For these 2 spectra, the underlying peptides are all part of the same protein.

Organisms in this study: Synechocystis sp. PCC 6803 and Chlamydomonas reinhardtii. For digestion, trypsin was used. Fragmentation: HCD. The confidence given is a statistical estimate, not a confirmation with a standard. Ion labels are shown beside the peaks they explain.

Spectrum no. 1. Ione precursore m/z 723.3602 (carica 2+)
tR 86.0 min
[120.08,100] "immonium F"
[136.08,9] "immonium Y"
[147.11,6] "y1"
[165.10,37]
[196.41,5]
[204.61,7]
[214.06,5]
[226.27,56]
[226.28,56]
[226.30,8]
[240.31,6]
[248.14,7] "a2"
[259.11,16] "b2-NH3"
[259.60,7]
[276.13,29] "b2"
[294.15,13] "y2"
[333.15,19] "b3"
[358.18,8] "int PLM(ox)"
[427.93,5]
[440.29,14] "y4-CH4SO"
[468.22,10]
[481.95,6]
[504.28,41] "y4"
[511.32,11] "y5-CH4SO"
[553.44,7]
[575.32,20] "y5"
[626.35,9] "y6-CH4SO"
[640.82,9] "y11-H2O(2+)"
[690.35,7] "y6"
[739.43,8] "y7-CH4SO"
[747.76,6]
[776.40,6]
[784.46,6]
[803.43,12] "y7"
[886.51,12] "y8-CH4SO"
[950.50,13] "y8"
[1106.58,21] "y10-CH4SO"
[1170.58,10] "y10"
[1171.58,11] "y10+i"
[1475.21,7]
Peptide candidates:
1) FQGYFLDAPLM(ox)K (high)

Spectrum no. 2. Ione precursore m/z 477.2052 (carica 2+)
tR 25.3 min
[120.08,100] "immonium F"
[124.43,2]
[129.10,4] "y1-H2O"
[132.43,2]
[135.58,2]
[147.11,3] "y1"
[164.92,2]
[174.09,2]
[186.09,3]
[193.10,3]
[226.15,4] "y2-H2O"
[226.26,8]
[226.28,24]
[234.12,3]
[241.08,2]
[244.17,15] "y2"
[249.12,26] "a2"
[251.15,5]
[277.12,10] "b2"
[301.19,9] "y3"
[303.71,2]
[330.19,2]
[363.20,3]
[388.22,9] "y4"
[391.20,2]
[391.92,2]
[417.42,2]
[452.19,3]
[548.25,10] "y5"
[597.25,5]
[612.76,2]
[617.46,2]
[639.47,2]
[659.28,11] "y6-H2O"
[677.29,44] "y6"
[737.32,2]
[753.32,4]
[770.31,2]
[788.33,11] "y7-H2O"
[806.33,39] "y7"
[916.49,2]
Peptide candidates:
1) FEEC(cam)SGPK (high)

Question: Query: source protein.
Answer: RNA helicase (CHLRE_03g182950v5, A0A2K3DXU4, Chlamydomonas reinhardtii).

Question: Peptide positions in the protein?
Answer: FEECSGPK (132-139), FQGYFLDAPLMK (209-220).

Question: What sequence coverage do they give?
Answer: 3% of the sequence (20 out of 704 residues).